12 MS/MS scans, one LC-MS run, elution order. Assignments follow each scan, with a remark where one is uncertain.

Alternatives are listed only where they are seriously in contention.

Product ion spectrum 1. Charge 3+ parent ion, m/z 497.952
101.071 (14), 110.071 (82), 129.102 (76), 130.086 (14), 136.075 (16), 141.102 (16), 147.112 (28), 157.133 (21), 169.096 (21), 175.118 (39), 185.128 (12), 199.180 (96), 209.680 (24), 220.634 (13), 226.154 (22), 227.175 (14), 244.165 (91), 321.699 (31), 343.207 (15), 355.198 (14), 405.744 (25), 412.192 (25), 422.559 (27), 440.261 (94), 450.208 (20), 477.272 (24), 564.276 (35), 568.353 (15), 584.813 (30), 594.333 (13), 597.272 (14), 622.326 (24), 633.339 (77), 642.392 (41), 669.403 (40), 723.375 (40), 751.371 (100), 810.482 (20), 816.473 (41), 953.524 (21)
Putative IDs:
* LIPSQHFTKPPAR: very high
Modifications: none
Neutral mass: 1490.834 Da
Peak labels:
101.071 14 Q immonium
110.071 82 H immonium
129.102 76 unknown
130.086 14 unknown
136.075 16 unknown
141.102 16 int. PA-CO
147.112 28 unknown
157.133 21 unknown
169.096 21 int. PA
175.118 39 y1
185.128 12 unknown
199.180 96 a2
209.680 24 unknown
220.634 13 y4^2+
226.154 22 int. KP
227.175 14 b2
244.165 91 unknown
321.699 31 unknown
343.207 15 y3
355.198 14 unknown
405.744 25 unknown
412.192 25 unknown
422.559 27 y11^3+
440.261 94 y4
450.208 20 int. PSQH
477.272 24 y8^2+
564.276 35 unknown
568.353 15 y5
584.813 30 y10^2+
594.333 13 unknown
597.272 14 int. PSQHF
622.326 24 unknown
633.339 77 y11^2+
642.392 41 unknown
669.403 40 y6
723.375 40 unknown
751.371 100 unknown
810.482 20 unknown
816.473 41 y7
953.524 21 y8

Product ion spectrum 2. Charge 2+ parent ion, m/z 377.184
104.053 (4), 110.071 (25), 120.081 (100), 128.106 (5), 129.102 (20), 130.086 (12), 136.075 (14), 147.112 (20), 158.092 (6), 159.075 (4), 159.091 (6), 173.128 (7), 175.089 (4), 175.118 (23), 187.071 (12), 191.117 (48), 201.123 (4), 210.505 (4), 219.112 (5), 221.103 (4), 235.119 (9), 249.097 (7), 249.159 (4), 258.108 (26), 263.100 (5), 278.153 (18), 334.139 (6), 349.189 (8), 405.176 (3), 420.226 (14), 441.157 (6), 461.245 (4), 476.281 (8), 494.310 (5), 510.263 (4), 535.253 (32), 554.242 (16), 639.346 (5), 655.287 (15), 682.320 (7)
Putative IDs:
* AFDAAMK: very high
Modifications: none
Neutral mass: 752.353 Da
Peak labels:
104.053 4 M immonium
110.071 25 unknown
120.081 100 F immonium
128.106 5 unknown
129.102 20 y1-H2O
130.086 12 y1-NH3
136.075 14 unknown
147.112 20 y1
158.092 6 unknown
159.075 4 int. DA-CO
159.091 6 unknown
173.128 7 unknown
175.089 4 unknown
175.118 23 unknown
187.071 12 int. DA
191.117 48 a2
201.123 4 unknown
210.505 4 unknown
219.112 5 b2
221.103 4 unknown
235.119 9 unknown
249.097 7 unknown
249.159 4 unknown
258.108 26 int. DAA
263.100 5 int. FD
278.153 18 y2
334.139 6 b3
349.189 8 y3
405.176 3 b4
420.226 14 y4
441.157 6 unknown
461.245 4 unknown
476.281 8 unknown
494.310 5 unknown
510.263 4 unknown
535.253 32 y5
554.242 16 unknown
639.346 5 unknown
655.287 15 unknown
682.320 7 y6

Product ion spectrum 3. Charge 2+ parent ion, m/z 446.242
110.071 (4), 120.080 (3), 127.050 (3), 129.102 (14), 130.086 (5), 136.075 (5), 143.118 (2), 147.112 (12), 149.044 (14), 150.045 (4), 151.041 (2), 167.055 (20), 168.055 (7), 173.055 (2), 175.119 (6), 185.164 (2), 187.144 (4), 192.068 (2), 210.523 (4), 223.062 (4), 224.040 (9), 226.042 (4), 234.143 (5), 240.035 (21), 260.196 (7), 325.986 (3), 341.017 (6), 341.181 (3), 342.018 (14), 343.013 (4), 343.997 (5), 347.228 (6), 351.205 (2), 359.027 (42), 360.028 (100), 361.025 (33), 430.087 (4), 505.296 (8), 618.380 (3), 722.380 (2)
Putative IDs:
* GDTLSAISK: high
Modifications: none
Neutral mass: 890.469 Da
Peak labels:
110.071 4 unknown
120.080 3 unknown
127.050 3 unknown
129.102 14 y1-H2O
130.086 5 y1-NH3
136.075 5 unknown
143.118 2 unknown
147.112 12 y1
149.044 14 unknown
150.045 4 unknown
151.041 2 unknown
167.055 20 unknown
168.055 7 unknown
173.055 2 b2
175.119 6 unknown
185.164 2 unknown
187.144 4 unknown
192.068 2 unknown
210.523 4 unknown
223.062 4 unknown
224.040 9 unknown
226.042 4 unknown
234.143 5 y2
240.035 21 unknown
260.196 7 unknown
325.986 3 unknown
341.017 6 unknown
341.181 3 unknown
342.018 14 unknown
343.013 4 unknown
343.997 5 unknown
347.228 6 y3
351.205 2 unknown
359.027 42 unknown
360.028 100 unknown
361.025 33 unknown
430.087 4 unknown
505.296 8 y5
618.380 3 y6
722.380 2 unknown

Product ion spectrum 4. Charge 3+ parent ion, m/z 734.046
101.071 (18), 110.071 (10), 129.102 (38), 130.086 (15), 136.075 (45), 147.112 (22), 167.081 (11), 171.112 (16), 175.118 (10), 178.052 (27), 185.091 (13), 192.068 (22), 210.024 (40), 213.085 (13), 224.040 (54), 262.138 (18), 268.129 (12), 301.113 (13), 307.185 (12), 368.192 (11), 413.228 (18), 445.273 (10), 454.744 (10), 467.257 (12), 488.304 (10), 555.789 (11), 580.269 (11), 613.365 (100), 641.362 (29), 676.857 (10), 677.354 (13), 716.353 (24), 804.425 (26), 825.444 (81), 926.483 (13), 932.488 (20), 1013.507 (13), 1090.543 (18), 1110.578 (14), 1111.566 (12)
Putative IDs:
* KLDVNAYQTGPSTPDPAAQVK: very high
Modifications: none
Neutral mass: 2199.116 Da
Peak labels:
101.071 18 Q immonium
110.071 10 unknown
129.102 38 y1-H2O
130.086 15 y1-NH3
136.075 45 Y immonium
147.112 22 y1
167.081 11 int. PS-H2O
171.112 16 unknown
175.118 10 unknown
178.052 27 unknown
185.091 13 int. PS
192.068 22 unknown
210.024 40 unknown
213.085 13 int. PD
224.040 54 unknown
262.138 18 unknown
268.129 12 unknown
301.113 13 unknown
307.185 12 y6^2+
368.192 11 int. PAAQ
413.228 18 y8^2+
445.273 10 y4
454.744 10 y9-H2O^2+
467.257 12 int. PAAQV
488.304 10 unknown
555.789 11 y11^2+
580.269 11 int. PDPAAQ
613.365 100 y6
641.362 29 b6
676.857 10 unknown
677.354 13 unknown
716.353 24 unknown
804.425 26 b7
825.444 81 y8
926.483 13 y9
932.488 20 b8
1013.507 13 y10
1090.543 18 b10
1110.578 14 y11
1111.566 12 unknown

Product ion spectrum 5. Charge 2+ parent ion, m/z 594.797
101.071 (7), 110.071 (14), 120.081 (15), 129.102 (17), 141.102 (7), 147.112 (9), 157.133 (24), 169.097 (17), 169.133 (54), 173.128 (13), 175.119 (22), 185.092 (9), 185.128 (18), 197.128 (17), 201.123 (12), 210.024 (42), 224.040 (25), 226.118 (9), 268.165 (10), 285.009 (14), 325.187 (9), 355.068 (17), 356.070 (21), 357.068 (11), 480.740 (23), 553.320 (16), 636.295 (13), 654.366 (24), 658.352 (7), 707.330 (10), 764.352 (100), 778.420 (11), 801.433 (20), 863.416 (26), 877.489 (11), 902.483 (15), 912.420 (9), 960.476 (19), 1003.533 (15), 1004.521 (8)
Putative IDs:
* IDPVGAC[+71.0371]VGMR: high
Neutral mass: 1187.579 Da
Peak labels:
101.071 7 unknown
110.071 14 unknown
120.081 15 unknown
129.102 17 unknown
141.102 7 unknown
147.112 9 unknown
157.133 24 unknown
169.097 17 unknown
169.133 54 unknown
173.128 13 unknown
175.119 22 y1
185.092 9 unknown
185.128 18 unknown
197.128 17 unknown
201.123 12 a2
210.024 42 unknown
224.040 25 unknown
226.118 9 unknown
268.165 10 unknown
285.009 14 unknown
325.187 9 int. PVGA
355.068 17 unknown
356.070 21 unknown
357.068 11 unknown
480.740 23 y9^2+
553.320 16 unknown
636.295 13 y5
654.366 24 unknown
658.352 7 unknown
707.330 10 y6
764.352 100 y7
778.420 11 unknown
801.433 20 unknown
863.416 26 y8
877.489 11 unknown
902.483 15 unknown
912.420 9 unknown
960.476 19 y9
1003.533 15 unknown
1004.521 8 unknown

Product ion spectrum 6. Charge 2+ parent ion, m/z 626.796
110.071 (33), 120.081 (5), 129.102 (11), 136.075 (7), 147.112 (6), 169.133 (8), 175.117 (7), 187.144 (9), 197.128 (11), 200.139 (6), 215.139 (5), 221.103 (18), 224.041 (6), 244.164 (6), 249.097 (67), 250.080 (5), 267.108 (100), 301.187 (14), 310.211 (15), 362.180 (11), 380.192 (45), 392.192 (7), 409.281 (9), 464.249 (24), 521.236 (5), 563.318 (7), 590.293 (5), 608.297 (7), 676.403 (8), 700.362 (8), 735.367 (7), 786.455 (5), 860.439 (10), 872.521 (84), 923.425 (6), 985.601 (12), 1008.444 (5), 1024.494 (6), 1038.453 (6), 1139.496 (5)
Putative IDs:
* ITDGMTIEGMGK: high
Modifications: none
Neutral mass: 1251.577 Da
Peak labels:
110.071 33 unknown
120.081 5 unknown
129.102 11 y1-H2O
136.075 7 unknown
147.112 6 y1
169.133 8 unknown
175.117 7 unknown
187.144 9 a2
197.128 11 b2-H2O
200.139 6 unknown
215.139 5 b2
221.103 18 unknown
224.041 6 unknown
244.164 6 unknown
249.097 67 unknown
250.080 5 unknown
267.108 100 unknown
301.187 14 unknown
310.211 15 unknown
362.180 11 unknown
380.192 45 unknown
392.192 7 y4
409.281 9 unknown
464.249 24 unknown
521.236 5 y5
563.318 7 unknown
590.293 5 unknown
608.297 7 unknown
676.403 8 unknown
700.362 8 unknown
735.367 7 y7
786.455 5 unknown
860.439 10 unknown
872.521 84 unknown
923.425 6 y9
985.601 12 unknown
1008.444 5 unknown
1024.494 6 unknown
1038.453 6 y10
1139.496 5 y11
Apparently also in the isolation window: EHIPVLVYGPK, charge 2, m/z 626.36; its peaks: y2 (244.164), b2 (267.108), y3 (301.187), b3 (380.192), y4 (464.249), y5 (563.318), y6 (676.403), y8 (872.521), y9 (985.601)

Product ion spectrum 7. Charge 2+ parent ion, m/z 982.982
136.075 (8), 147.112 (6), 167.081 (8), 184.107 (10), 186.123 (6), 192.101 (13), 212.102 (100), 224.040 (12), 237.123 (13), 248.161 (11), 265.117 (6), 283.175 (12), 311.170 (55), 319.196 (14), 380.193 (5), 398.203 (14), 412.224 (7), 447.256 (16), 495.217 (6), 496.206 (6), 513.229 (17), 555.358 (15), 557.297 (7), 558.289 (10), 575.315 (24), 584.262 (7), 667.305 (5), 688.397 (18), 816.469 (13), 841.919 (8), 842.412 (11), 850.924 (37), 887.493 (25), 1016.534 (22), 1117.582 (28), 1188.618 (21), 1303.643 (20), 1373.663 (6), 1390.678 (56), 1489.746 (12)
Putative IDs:
* YTPNVSDATEAQIQQATK: very high
Modifications: none
Neutral mass: 1963.949 Da
Peak labels:
136.075 8 Y immonium
147.112 6 y1
167.081 8 unknown
184.107 10 int. PN-CO
186.123 6 unknown
192.101 13 unknown
212.102 100 int. PN
224.040 12 unknown
237.123 13 a2
248.161 11 y2
265.117 6 b2
283.175 12 unknown
311.170 55 int. PNV
319.196 14 y3
380.193 5 unknown
398.203 14 int. PNVS
412.224 7 unknown
447.256 16 y4
495.217 6 unknown
496.206 6 unknown
513.229 17 int. PNVSD
555.358 15 unknown
557.297 7 unknown
558.289 10 y5-NH3
575.315 24 y5
584.262 7 int. PNVSDA
667.305 5 unknown
688.397 18 y6
816.469 13 unknown
841.919 8 y16-H2O^2+
842.412 11 y16-NH3^2+
850.924 37 y16^2+
887.493 25 y8
1016.534 22 y9
1117.582 28 y10
1188.618 21 y11
1303.643 20 y12
1373.663 6 y13-NH3
1390.678 56 y13
1489.746 12 y14

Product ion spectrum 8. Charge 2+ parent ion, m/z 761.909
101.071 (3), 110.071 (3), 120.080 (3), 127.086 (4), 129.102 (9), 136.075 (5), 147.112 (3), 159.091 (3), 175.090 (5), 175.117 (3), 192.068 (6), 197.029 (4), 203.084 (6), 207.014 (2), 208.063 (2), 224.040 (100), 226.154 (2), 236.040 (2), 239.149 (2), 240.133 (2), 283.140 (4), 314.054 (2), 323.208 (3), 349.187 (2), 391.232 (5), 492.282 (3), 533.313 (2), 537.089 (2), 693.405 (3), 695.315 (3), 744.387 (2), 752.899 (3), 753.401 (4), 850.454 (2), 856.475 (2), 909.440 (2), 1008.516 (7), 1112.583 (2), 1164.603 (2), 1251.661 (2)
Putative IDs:
* KPPAPDPFARSSPR: high
Modifications: none
Neutral mass: 1521.803 Da
Peak labels:
101.071 3 unknown
110.071 3 unknown
120.080 3 F immonium
127.086 4 unknown
129.102 9 unknown
136.075 5 unknown
147.112 3 unknown
159.091 3 unknown
175.090 5 unknown
175.117 3 y1
192.068 6 unknown
197.029 4 unknown
203.084 6 unknown
207.014 2 unknown
208.063 2 unknown
224.040 100 unknown
226.154 2 b2
236.040 2 unknown
239.149 2 unknown
240.133 2 unknown
283.140 4 unknown
314.054 2 unknown
323.208 3 b3
349.187 2 unknown
391.232 5 unknown
492.282 3 unknown
533.313 2 unknown
537.089 2 unknown
693.405 3 unknown
695.315 3 unknown
744.387 2 unknown
752.899 3 p-H2O^2+
753.401 4 p-NH3^2+
850.454 2 b8
856.475 2 unknown
909.440 2 unknown
1008.516 7 unknown
1112.583 2 unknown
1164.603 2 b11
1251.661 2 b12

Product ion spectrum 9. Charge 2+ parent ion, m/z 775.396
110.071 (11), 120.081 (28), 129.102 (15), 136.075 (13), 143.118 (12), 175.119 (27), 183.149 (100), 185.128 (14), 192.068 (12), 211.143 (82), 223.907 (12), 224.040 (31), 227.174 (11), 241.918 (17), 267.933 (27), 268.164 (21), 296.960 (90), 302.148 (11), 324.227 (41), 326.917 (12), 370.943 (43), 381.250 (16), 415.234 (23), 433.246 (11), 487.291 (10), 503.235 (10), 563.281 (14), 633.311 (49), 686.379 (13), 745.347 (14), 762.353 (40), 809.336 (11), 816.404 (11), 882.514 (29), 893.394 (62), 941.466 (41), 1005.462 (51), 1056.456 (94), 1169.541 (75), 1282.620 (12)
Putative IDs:
* VAPILYMEGAC[+71.0371]GVR: high
Neutral mass: 1548.777 Da
Peak labels:
110.071 11 unknown
120.081 28 unknown
129.102 15 unknown
136.075 13 Y immonium
143.118 12 a2
175.119 27 y1
183.149 100 unknown
185.128 14 unknown
192.068 12 unknown
211.143 82 unknown
223.907 12 unknown
224.040 31 unknown
227.174 11 unknown
241.918 17 unknown
267.933 27 unknown
268.164 21 b3
296.960 90 unknown
302.148 11 unknown
324.227 41 int. PIL
326.917 12 unknown
370.943 43 unknown
381.250 16 b4
415.234 23 unknown
433.246 11 unknown
487.291 10 int. PILY
503.235 10 unknown
563.281 14 unknown
633.311 49 y6
686.379 13 unknown
745.347 14 unknown
762.353 40 y7
809.336 11 unknown
816.404 11 unknown
882.514 29 unknown
893.394 62 y8
941.466 41 unknown
1005.462 51 unknown
1056.456 94 y9
1169.541 75 y10
1282.620 12 y11

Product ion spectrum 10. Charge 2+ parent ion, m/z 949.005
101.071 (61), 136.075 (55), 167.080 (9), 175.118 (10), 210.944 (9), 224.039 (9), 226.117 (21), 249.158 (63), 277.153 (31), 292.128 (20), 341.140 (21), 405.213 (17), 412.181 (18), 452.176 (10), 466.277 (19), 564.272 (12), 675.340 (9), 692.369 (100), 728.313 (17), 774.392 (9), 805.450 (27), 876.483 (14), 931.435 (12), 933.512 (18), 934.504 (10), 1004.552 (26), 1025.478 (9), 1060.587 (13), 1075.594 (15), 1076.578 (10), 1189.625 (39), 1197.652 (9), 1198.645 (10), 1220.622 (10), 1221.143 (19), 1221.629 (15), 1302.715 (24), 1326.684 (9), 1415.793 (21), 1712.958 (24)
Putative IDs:
* LGGETLEHAIAISETSIR: high
Modifications: none
Neutral mass: 1895.995 Da
Peak labels:
101.071 61 unknown
136.075 55 unknown
167.080 9 unknown
175.118 10 y1
210.944 9 unknown
224.039 9 unknown
226.117 21 unknown
249.158 63 unknown
277.153 31 unknown
292.128 20 unknown
341.140 21 unknown
405.213 17 unknown
412.181 18 unknown
452.176 10 unknown
466.277 19 unknown
564.272 12 unknown
675.340 9 y6-NH3
692.369 100 y6
728.313 17 unknown
774.392 9 unknown
805.450 27 y7
876.483 14 y8
931.435 12 unknown
933.512 18 unknown
934.504 10 unknown
1004.552 26 unknown
1025.478 9 unknown
1060.587 13 y10
1075.594 15 unknown
1076.578 10 unknown
1189.625 39 unknown
1197.652 9 y11
1198.645 10 y11 isotope
1220.622 10 unknown
1221.143 19 unknown
1221.629 15 unknown
1302.715 24 unknown
1326.684 9 y12
1415.793 21 unknown
1712.958 24 unknown
Apparently also in the isolation window: LYQPQDATTNPSLILNAAQIPEYRK, charge 3, m/z 948.83; its peaks: b2 (277.153), b3 (405.213), y3 (466.277), y7 (933.512), y8 (1004.552), y10 (1189.625), y11 (1302.715), y12 (1415.793), y15 (1712.958)

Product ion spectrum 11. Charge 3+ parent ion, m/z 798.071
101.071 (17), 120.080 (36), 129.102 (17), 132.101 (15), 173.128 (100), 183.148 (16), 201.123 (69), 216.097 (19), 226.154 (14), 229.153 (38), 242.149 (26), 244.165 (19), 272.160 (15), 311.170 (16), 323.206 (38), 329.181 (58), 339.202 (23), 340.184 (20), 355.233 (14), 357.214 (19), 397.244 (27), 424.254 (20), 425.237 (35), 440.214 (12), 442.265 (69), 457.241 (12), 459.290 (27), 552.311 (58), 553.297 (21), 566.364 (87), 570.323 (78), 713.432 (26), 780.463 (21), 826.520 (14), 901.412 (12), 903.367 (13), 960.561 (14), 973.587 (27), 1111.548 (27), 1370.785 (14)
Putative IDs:
* MEQIIADQAPIAPIYQYTNGR: low
Neutral mass: 2391.191 Da
Peak labels:
101.071 17 Q immonium
120.080 36 unknown
129.102 17 unknown
132.101 15 unknown
173.128 100 unknown
183.148 16 unknown
201.123 69 unknown
216.097 19 unknown
226.154 14 unknown
229.153 38 unknown
242.149 26 unknown
244.165 19 unknown
272.160 15 unknown
311.170 16 unknown
323.206 38 unknown
329.181 58 unknown
339.202 23 unknown
340.184 20 unknown
355.233 14 unknown
357.214 19 unknown
397.244 27 unknown
424.254 20 unknown
425.237 35 unknown
440.214 12 unknown
442.265 69 unknown
457.241 12 unknown
459.290 27 unknown
552.311 58 unknown
553.297 21 unknown
566.364 87 unknown
570.323 78 unknown
713.432 26 unknown
780.463 21 unknown
826.520 14 unknown
901.412 12 y7
903.367 13 unknown
960.561 14 unknown
973.587 27 unknown
1111.548 27 y9
1370.785 14 unknown

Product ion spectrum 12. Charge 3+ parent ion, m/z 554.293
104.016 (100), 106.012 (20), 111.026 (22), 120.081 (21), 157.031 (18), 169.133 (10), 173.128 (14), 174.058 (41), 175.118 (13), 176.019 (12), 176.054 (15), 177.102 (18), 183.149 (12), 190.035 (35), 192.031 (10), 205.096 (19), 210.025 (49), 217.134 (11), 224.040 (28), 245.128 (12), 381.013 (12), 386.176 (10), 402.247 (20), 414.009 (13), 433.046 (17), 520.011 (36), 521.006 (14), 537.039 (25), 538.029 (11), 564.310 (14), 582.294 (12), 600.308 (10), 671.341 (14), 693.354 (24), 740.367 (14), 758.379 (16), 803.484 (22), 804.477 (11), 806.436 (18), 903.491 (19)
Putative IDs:
* RNDLTASPLELFER: very high
Modifications: none
Neutral mass: 1659.857 Da
Peak labels:
104.016 100 unknown
106.012 20 unknown
111.026 22 unknown
120.081 21 F immonium
157.031 18 unknown
169.133 10 unknown
173.128 14 unknown
174.058 41 unknown
175.118 13 y1
176.019 12 unknown
176.054 15 unknown
177.102 18 unknown
183.149 12 unknown
190.035 35 unknown
192.031 10 unknown
205.096 19 unknown
210.025 49 unknown
217.134 11 unknown
224.040 28 unknown
245.128 12 unknown
381.013 12 unknown
386.176 10 b3
402.247 20 unknown
414.009 13 unknown
433.046 17 unknown
520.011 36 unknown
521.006 14 unknown
537.039 25 unknown
538.029 11 unknown
564.310 14 y4
582.294 12 b5-H2O
600.308 10 b5
671.341 14 b6
693.354 24 y5
740.367 14 b7-H2O
758.379 16 b7
803.484 22 unknown
804.477 11 unknown
806.436 18 y6
903.491 19 y7

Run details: Digestion protease: trypsin. The mass spectrometer used for acquisition was Q Exactive HF.